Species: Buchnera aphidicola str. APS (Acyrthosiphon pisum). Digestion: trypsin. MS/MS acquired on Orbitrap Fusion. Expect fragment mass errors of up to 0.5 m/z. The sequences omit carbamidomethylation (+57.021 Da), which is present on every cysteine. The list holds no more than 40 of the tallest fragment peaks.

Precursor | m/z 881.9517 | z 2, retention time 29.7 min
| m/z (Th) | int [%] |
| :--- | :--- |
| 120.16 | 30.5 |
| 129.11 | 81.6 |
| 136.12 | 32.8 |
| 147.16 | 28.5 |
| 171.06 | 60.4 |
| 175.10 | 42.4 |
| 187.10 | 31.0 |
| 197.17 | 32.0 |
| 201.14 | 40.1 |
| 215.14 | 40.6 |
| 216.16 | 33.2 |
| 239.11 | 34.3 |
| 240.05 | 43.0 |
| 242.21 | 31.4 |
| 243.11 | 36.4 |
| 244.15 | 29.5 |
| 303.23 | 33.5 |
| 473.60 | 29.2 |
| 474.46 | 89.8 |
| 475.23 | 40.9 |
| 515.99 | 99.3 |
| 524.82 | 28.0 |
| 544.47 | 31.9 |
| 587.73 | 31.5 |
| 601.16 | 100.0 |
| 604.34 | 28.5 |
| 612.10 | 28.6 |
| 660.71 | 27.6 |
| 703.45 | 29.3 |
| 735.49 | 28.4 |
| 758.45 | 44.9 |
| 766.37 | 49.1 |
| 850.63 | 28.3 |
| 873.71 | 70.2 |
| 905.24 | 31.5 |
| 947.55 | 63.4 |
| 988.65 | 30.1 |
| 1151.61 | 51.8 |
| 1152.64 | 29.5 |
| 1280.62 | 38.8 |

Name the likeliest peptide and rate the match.
* KQLLEYDDVINEQR | 99%

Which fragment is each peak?
y1 +R = 175.10 | y2 +Q = 303.23 | y6 = 758.45 | y8 +DD = 988.65 | y9 +Y = 1151.61 | y10 +E = 1280.62 | b2-H2O = 239.11 | imm(Y) = 136.12 | y9 isotope = 1152.64

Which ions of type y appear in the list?
y1, y2, y6, y8, y9 and y10.

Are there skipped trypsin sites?
Yes, 1: after K1.

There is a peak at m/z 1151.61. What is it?
The ion observed at m/z 1151.61 is y9. It represents the last 9 residues (YDDVINEQR), charge 1+.